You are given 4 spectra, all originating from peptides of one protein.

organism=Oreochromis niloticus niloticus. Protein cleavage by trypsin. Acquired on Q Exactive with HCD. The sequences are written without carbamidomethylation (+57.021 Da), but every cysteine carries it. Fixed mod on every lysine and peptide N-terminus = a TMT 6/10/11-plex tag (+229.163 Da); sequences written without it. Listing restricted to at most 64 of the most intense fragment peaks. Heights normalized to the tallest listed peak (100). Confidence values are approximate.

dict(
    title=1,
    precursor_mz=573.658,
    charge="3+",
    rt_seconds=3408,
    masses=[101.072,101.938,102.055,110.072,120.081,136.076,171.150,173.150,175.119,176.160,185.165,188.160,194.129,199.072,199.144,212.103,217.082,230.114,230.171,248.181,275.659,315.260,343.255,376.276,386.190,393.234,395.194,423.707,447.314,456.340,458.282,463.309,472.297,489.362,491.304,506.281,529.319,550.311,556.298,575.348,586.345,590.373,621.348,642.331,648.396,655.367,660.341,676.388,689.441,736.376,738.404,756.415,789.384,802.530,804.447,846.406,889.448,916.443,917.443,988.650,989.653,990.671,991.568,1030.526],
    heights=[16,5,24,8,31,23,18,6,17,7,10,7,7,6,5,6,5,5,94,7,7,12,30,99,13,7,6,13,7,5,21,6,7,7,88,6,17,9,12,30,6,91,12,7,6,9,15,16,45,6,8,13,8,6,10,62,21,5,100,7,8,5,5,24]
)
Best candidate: IDDSEGAIVVDK (0.99)
Annotated peaks: b(7) 917.443, y(1) 376.276, whole tag 230.171, y(3) 590.373, y(2) 491.304, b(6) 846.406, y(4) 689.441, b(1) 343.255, immonium E 102.055, b(8) 1030.526, a(7) 889.448, b(2) 458.282, internal VV-CO 171.150, b(4) 660.341, a(1) 315.260, b(5) 789.384, b(4)-H2O 642.331, y(5) 802.530, internal SE-H2O 199.072, internal VV 199.144, internal SE 217.082

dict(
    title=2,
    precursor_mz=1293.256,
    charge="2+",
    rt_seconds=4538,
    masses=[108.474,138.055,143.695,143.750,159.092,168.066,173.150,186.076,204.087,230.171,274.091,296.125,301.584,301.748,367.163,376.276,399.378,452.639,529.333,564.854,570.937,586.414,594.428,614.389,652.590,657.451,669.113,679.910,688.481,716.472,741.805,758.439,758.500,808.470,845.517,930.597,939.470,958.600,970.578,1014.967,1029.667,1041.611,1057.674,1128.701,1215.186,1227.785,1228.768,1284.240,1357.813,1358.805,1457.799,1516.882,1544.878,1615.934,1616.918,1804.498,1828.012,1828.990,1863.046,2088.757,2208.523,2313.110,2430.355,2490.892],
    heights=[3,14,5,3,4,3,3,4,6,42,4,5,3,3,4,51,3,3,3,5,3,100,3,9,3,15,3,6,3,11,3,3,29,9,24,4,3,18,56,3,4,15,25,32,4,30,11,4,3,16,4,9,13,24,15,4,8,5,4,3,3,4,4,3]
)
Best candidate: KEELVAVMWAPDTAPIK (0.99)
Annotated peaks: y(3) 586.414, y(7) 970.578, y(1) 376.276, whole tag 230.171, b(6) 1128.701, b(7) 1227.785, y(5) 758.500, b(5) 1057.674, b(3) 845.517, b(10) 1615.934, b(4) 958.600, b(8) 1358.805, y(8) 1041.611, y(4) 657.451, b(9) 1544.878, b(2) 716.472, b(10)++ 808.470, b(12) 1828.012, b(8)++ 679.910, y(11) 1457.799, immonium W 159.092, precursor-H2O++ 1284.240, a(5) 1029.667, a(2) 688.481

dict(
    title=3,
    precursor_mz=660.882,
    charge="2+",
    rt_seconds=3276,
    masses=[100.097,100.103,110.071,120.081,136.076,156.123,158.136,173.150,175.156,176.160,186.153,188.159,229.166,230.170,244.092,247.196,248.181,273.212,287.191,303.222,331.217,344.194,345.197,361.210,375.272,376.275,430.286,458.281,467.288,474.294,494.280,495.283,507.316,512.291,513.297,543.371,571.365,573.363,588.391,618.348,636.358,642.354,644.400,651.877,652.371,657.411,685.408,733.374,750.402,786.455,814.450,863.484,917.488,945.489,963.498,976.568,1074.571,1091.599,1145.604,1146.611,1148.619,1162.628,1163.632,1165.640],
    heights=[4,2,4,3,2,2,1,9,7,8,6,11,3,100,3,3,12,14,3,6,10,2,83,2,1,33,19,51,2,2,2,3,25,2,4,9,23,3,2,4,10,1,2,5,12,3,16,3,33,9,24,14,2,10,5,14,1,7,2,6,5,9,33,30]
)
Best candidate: DLINEMK (0.99)
Annotated peaks: whole tag 230.170, b(1) 345.197, b(2) 458.281, y(1) 376.275, y(4) 750.402, y(2) 507.316, b(5) 814.450, b(3) 571.365, a(2) 430.286, b(4) 685.408, y(6) 976.568, y(5) 863.484, precursor-NH3++ 652.371, y(3) 636.358, b(6) 945.489, a(3) 543.371, a(5) 786.455, precursor-H2O++ 651.877, y(3)-H2O 618.348, y(4)-NH3 733.374, internal NE 244.092, a(4) 657.411

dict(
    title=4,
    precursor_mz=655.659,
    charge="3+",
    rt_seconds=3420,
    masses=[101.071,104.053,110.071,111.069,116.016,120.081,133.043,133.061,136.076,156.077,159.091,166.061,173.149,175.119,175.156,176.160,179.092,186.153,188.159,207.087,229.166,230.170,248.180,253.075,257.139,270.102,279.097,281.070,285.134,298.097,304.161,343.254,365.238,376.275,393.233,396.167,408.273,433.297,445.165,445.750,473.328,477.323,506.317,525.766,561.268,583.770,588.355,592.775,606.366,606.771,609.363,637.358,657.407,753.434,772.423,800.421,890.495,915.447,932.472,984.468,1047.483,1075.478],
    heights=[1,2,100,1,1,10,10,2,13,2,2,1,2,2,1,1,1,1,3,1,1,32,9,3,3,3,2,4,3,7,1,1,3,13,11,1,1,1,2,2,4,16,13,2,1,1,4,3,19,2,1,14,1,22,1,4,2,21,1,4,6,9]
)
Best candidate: YLMYDCHFETK (0.99)
Annotated peaks: immonium H 110.071, whole tag 230.170, y(4) 753.434, b(5) 915.447, y(3) 606.366, y(2) 477.323, b(3) 637.358, immonium Y 136.076, y(1) 376.275, b(2) 506.317, b(1) 393.233, immonium C(cam) 133.043, immonium F 120.081, b(6) 1075.478, internal CH 298.097, a(6) 1047.483, b(4) 800.421, y(3)-H2O 588.355, internal CH-CO 270.102, a(1) 365.238, internal HF-CO 257.139, internal HF 285.134, y(5)++ 445.750, immonium M 104.053, internal YD 279.097, b(7)++ 606.771, y(5) 890.495, y(6)++ 525.766, internal CHF 445.165, a(3) 609.363, a(4) 772.423

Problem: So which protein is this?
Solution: Cofilin 1 (non-muscle), like (cfl1l, I3JUP2).

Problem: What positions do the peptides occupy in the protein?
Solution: DLINEMK (13-19), IDDSEGAIVVDK (38-49), YLMYDCHFETK (77-87), KEELVAVMWAPDTAPIK (92-108).

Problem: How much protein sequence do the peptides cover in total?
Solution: That is 47 of 156 residues, so 30%.